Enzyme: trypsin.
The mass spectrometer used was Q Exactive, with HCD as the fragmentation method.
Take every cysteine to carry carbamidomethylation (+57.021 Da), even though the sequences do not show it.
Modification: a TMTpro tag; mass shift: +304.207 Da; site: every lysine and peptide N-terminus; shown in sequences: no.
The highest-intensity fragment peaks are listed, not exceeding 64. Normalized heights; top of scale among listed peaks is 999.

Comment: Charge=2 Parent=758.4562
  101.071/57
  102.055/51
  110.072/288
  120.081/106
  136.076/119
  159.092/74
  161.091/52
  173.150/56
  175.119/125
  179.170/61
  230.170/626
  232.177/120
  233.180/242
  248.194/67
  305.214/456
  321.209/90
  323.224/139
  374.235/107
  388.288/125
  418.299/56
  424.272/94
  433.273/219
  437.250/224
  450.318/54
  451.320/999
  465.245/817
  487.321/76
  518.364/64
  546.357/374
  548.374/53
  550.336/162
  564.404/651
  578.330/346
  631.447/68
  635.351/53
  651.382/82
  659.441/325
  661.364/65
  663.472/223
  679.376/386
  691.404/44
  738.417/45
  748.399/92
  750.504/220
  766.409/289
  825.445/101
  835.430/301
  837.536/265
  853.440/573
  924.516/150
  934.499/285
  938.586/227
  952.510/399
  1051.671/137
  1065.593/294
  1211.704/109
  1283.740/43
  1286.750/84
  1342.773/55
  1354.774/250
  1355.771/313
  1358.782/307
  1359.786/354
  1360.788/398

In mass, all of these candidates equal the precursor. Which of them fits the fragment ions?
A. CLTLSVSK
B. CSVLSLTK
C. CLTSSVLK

Choice C (CLTSSVLK).

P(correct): 99%
Peak annotations:
- 451.32: y1
- 564.40: y2
- 663.47: y3
- 750.50: y4
- 837.54: y5
- 938.59: y6
- 1051.67: y7
- 465.25: b1
- 578.33: b2
- 679.38: b3
- 766.41: b4
- 853.44: b5
- 952.51: b6
- 1065.59: b7
- 661.36: b3-H2O
- 748.40: b4-H2O
- 835.43: b5-H2O
- 934.50: b6-H2O
- 437.25: a1
- 550.34: a2
- 651.38: a3
- 738.42: a4
- 825.45: a5
- 924.52: a6
- 305.21: intact tag